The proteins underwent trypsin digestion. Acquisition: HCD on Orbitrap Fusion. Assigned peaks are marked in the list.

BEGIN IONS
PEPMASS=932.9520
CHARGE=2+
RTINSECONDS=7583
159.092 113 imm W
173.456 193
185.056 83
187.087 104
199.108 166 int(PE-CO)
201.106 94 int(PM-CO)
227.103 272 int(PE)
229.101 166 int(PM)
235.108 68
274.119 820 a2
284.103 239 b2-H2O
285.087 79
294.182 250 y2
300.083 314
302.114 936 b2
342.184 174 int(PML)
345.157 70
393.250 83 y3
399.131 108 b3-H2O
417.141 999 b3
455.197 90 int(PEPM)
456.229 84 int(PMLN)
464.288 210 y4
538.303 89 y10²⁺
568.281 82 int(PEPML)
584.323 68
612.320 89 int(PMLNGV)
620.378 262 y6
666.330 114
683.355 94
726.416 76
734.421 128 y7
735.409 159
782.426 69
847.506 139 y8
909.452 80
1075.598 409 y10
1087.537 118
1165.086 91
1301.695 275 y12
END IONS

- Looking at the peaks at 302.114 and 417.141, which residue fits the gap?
  Measured gap 115.027 versus residue mass 115.027: a match to aspartate (D).

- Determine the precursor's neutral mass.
  Neutral mass: 1863.889 Da; formula: (m/z − 1.00728) × 2.

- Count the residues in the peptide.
  A total of 16 residues.

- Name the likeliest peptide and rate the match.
  DWDFPEPMLNGVAVFK, high, 99%

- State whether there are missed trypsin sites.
  None were missed.

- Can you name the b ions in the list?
  b2 and b3.

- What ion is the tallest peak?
  Ion b3 is the peak at m/z 417.141: the first 3 residues (DWD), charge 1+.